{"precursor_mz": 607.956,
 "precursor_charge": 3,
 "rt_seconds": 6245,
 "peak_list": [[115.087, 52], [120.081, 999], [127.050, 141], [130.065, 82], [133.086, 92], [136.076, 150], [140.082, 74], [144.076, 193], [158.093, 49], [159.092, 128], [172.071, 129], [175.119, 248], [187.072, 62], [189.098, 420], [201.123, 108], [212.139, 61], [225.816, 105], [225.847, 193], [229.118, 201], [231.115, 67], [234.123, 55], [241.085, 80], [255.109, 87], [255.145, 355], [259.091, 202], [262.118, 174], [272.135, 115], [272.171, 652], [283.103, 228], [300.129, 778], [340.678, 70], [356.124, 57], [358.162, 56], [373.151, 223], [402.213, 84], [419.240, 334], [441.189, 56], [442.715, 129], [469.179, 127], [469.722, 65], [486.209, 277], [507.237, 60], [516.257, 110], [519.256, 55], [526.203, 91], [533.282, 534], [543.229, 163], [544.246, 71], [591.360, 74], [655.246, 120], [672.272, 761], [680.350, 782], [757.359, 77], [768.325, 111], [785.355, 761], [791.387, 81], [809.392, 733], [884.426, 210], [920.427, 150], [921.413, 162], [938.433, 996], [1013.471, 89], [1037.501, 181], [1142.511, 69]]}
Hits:
- [Carbamidomethyl]-NQWGEIVEEFNFPR: 70%
- something unlisted: 30%
Fragment ions: 120.081 [F immonium]; 144.076 [a1]; 158.093 [y1-NH3]; 159.092 [W immonium]; 172.071 [b1]; 175.119 [y1]; 187.072 [internal GE]; 201.123 [internal VE-CO]; 229.118 [internal VE]; 234.123 [internal FN-CO]; 255.145 [y2-NH3]; 259.091 [internal EE]; 262.118 [internal FN]; 272.135 [a2]; 272.171 [y2]; 283.103 [b2-NH3]; 300.129 [b2]; 340.678 [y5^2]; 358.162 [internal VEE]; 373.151 [internal WGE]; 402.213 [y3-NH3]; 419.240 [y3]; 469.179 [b3-NH3]; 469.722 [y7^2]; 486.209 [b3]; 516.257 [y4-NH3]; 519.256 [y8^2]; 526.203 [b4-NH3]; 533.282 [y4]; 543.229 [b4]; 655.246 [b5-NH3]; 672.272 [b5]; 680.350 [y5]; 757.359 [a6]; 768.325 [b6-NH3]; 785.355 [b6]; 791.387 [y6-H2O]; 809.392 [y6]; 884.426 [b7]; 920.427 [y7-H2O]; 921.413 [y7-NH3]; 938.433 [y7]; 1013.471 [b8]; 1037.501 [y8]; 1142.511 [b9]

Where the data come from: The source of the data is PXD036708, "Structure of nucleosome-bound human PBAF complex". The sample analysed here came from Homo sapiens. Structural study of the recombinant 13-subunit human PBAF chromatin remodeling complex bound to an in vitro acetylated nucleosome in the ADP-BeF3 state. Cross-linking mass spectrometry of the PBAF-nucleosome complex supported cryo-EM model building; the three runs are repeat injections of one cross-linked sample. Conditions of this sample: strain: Expi293F; material: purified recombinant PBAF complex bound to acetylated nucleosome; treatment: DSS cross-linking with ADP-BeF3. Proteins were digested with trypsin. Fragmentation was carried out by HCD, with Q Exactive as the instrument.